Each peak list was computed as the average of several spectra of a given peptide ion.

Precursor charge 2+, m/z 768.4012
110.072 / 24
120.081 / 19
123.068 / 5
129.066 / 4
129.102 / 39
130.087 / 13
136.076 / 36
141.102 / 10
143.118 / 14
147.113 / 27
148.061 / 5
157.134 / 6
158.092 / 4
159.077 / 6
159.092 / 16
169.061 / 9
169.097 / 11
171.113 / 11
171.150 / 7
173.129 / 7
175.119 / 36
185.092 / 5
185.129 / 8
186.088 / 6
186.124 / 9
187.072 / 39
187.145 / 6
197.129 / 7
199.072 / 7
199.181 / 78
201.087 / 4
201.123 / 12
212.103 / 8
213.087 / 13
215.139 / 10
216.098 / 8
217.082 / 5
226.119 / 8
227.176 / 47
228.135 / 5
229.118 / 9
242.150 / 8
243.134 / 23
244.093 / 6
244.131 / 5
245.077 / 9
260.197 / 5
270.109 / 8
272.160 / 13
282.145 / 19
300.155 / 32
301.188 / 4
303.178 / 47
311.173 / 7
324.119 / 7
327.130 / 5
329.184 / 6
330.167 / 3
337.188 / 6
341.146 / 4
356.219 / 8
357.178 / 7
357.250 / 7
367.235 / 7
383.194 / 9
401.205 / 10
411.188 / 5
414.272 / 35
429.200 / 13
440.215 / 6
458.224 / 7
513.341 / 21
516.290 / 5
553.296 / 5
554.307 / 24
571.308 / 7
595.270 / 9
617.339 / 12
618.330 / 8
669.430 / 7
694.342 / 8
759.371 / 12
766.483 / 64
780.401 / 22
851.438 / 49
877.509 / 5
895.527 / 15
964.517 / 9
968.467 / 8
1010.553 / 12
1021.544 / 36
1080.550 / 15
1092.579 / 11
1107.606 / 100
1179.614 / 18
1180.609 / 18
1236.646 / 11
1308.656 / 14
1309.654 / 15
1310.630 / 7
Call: EGIEPDQ(deam)PGVVGPIK
Estimated confidence: firm
Alternatives: nothing close
Mods: deamidation on Q7
Formula: C68H110N16O24
Calculated monoisotopic mass: 1534.7879 Da
Bond coverage: 12 of 14
From protein: Aconitate hydratase B (acnB, P36683)
Annotated peaks: 129.102 y1-H2O, 130.087 y1-NH3, 147.113 y1, 159.077 a2, 169.061 b2-H2O, 187.072 b2, 260.197 y2, 272.160 a3, 282.145 b3-H2O, 300.155 b3, 357.250 y3, 367.235 int. VGPI, 383.194 int. Q(deam)PGV, 401.205 a4, 411.188 b4-H2O, 414.272 y4, 429.200 b4, 513.341 y5, 554.307 y11(2+), 595.270 int. PDQ(deam)PGV, 669.430 y7, 766.483 y8, 895.527 y9, 1010.553 y10, 1107.606 y11, 1236.646 y12

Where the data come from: Organism: Escherichia coli. Which fragmentation method? HCD.